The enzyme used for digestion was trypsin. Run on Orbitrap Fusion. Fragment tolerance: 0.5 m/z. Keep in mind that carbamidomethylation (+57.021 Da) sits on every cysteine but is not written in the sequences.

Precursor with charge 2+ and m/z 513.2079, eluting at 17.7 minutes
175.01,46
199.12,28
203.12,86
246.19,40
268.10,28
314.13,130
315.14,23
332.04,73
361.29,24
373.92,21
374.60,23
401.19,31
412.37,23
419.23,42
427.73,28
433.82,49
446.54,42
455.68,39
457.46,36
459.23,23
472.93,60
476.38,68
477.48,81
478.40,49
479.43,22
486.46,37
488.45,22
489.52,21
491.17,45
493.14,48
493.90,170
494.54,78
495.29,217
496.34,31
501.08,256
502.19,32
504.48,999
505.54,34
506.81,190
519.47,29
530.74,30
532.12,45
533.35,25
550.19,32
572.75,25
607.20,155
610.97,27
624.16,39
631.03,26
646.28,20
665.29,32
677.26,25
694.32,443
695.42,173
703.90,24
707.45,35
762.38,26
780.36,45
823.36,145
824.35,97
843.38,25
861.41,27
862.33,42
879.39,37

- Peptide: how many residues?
  The peptide has 9 residues.

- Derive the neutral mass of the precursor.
  That works out to 1024.401 Da: (m/z − 1.00728) × 2.

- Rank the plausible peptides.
  DSESMDDVK
Estimated probability: 0.99

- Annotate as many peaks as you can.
  * 246.19 = y2
* 361.29 = y3
* 476.38 = y4
* 607.20 = y5
* 694.32 = y6
* 823.36 = y7
* 203.12 = b2
* 332.04 = b3
* 419.23 = b4
* 550.19 = b5
* 665.29 = b6
* 780.36 = b7
* 879.39 = b8
* 459.23 = y4-NH3
* 677.26 = y6-NH3
* 314.13 = b3-H2O
* 401.19 = b4-H2O
* 532.12 = b5-H2O
* 175.01 = a2
* 504.48 = prec-H2O++
* 695.42 = y6 13C
* 824.35 = y7 13C

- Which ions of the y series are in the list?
  y2, y3, y4, y5, y6 and y7.

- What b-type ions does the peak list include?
  b2, b3, b4, b5, b6, b7 and b8.

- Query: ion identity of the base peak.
  The ion observed at m/z 504.48 is prec-H2O++. It represents the whole peptide after loss of water.